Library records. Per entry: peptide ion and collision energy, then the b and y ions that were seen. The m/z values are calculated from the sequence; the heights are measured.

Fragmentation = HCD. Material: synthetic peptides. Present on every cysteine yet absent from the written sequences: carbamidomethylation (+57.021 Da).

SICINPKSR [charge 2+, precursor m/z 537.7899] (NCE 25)
175.119=6.5 y1
201.123=24.1 b2
262.151=4.3 y2
361.154=24.1 b3
437.732=100.0 y7++
474.238=3.6 b4
487.299=28.4 y4
494.274=8.8 y8++
588.281=7.1 b5
601.342=31.5 y5
714.426=21.0 y6
813.429=29.7 b7
874.456=53.6 y7

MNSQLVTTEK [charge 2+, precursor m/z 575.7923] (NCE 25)
147.113=8.1 y1
246.091=71.5 b2
276.155=5.4 y2
333.123=19.8 b3
345.705=0.2 y6++
377.203=16.1 y3
409.735=1.3 y7++
453.251=6.6 y8++
461.181=7.3 b4
478.251=55.9 y4
510.272=9.7 y9++
574.265=10.1 b5
577.319=52.6 y5
673.334=5.3 b6
690.403=53.5 y6
774.381=1.2 b7
818.462=21.9 y7
875.429=1.0 b8
905.494=100.0 y8
1004.472=0.8 b9
1019.537=39.0 y9

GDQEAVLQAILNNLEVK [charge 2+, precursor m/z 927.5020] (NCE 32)
147.113=22.7 y1
173.056=18.6 b2
246.181=27.1 y2
301.114=35.4 b3
375.224=18.2 y3
430.157=29.7 b4
488.308=12.1 y4
501.194=58.8 b5
600.262=42.9 b6
602.351=34.7 y5
713.346=16.4 b7
716.394=64.7 y6
829.478=68.6 y7
841.405=8.9 b8
912.442=15.5 b9
942.562=52.3 y8
1013.599=82.2 y9
1141.658=73.6 y10
1254.742=100.0 y11
1353.810=30.4 y12
1424.847=16.6 y13
1553.890=6.7 y14

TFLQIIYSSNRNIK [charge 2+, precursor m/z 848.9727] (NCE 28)
147.113=12.0 y1
249.123=66.3 b2
260.197=5.7 y2
362.207=32.1 b3
374.240=4.6 y3
490.266=51.8 b4
491.259=13.9 y8++
530.341=2.1 y4
547.801=3.8 y9++
603.350=45.5 b5
604.343=18.7 y10++
644.384=4.9 y5
668.373=25.2 y11++
716.434=15.4 b6
719.378=3.1 b12++
724.915=49.8 y12++
731.416=18.4 y6
775.920=7.8 b13++
798.449=4.8 y13++
818.448=45.4 y7
879.497=4.9 b7
981.511=95.5 y8
1094.595=100.0 y9
1207.679=47.5 y10
1335.738=21.9 y11
1437.749=5.8 b12
1448.822=8.6 y12
1550.833=8.4 b13

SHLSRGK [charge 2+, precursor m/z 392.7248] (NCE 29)
147.113=12.8 y1
225.098=78.9 b2
291.161=1.4 b5++
319.672=1.7 b6++
338.182=9.2 b3
349.209=41.3 y6++
447.267=37.0 y4
560.352=100.0 y5
638.337=1.5 b6

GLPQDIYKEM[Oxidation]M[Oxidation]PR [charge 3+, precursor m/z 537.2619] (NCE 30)
171.113=17.8 b2
175.119=1.9 y1
272.172=7.7 y2
412.194=5.3 y6++
419.207=2.4 y3
493.725=15.2 y7++
550.267=8.2 y8++
566.242=5.6 y4
607.781=51.2 y9++
671.810=30.0 y10++
695.285=12.0 y5
720.336=100.0 y11++
823.380=10.3 y6
986.443=9.9 y7
1099.527=2.6 y8
1214.554=6.5 y9

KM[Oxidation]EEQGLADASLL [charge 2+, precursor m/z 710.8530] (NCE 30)
132.102=17.0 y1
245.186=100.0 y2
276.138=7.5 b2
332.218=11.6 y3
360.155=9.9 b6++
403.255=3.4 y4
405.180=9.5 b3
416.697=54.8 b7++
452.216=33.6 b8++
509.729=84.0 b9++
518.282=2.7 y5
534.223=20.3 b4
545.248=38.7 b10++
588.764=39.9 b11++
662.281=30.2 b5
702.403=3.5 y7
719.303=54.8 b6
832.387=96.1 b7
903.424=73.7 b8
1018.451=45.9 b9
1089.488=34.5 b10
1176.520=73.6 b11
1289.604=9.9 b12

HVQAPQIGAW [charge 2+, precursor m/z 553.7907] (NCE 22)
205.097=96.9 y1
237.135=1.4 b2
276.134=26.0 y2
331.174=6.6 b6++
333.156=20.2 y3
365.193=3.1 b3
387.716=15.1 b7++
416.227=97.8 b8++
436.230=18.1 b4
446.240=15.9 y4
451.746=21.2 b9++
533.283=1.1 b5
574.298=0.5 y5
661.342=35.3 b6
671.351=12.1 y6
742.388=2.1 y7
774.426=41.0 b7
831.447=33.9 b8
870.447=0.3 y8
902.484=100.0 b9

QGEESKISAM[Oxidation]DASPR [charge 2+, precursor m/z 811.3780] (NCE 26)
175.119=9.5 y1
272.172=14.6 y2
315.130=14.4 b3
359.204=8.7 y3
430.241=91.8 y4
444.173=17.1 b4
589.795=16.6 y11++
659.299=27.7 b6
763.340=35.5 y7
772.384=37.2 b7
850.372=100.0 y8
963.456=66.0 y9
1091.551=12.7 y10
1192.515=32.8 b11

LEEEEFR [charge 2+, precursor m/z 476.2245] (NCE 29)
175.119=13.1 y1
243.134=42.3 b2
322.187=17.4 y2
372.177=3.7 b3
451.230=10.6 y3
580.273=19.8 y4
709.315=100.0 y5
838.358=37.9 y6

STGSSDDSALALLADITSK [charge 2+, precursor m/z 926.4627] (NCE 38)
147.113=26.2 y1
189.087=44.4 b2
234.145=53.7 y2
246.108=9.0 b3
333.140=13.9 b4
335.193=100.0 y3
448.277=67.7 y4
563.304=68.0 y5
634.341=82.5 y6
650.226=7.2 b7
747.425=74.7 y7
860.509=54.6 y8
931.546=78.7 y9
992.417=9.0 b11
1044.630=50.0 y10
1115.667=20.1 y11
1202.699=18.2 y12
1317.726=5.9 y13
1519.785=9.2 y15
1663.839=6.5 y17

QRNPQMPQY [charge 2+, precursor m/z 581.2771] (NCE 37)
182.081=25.8 y1
248.635=7.4 b4++
285.167=20.8 b2
310.140=15.8 y2
312.664=17.4 b5++
378.185=4.9 b6++
399.210=37.4 b3
407.193=58.3 y3
426.711=1.5 b7++
496.263=15.9 b4
538.233=5.4 y4
624.321=100.0 b5
755.362=93.2 b6
852.414=4.0 b7
980.473=8.3 b8
1033.488=1.7 y8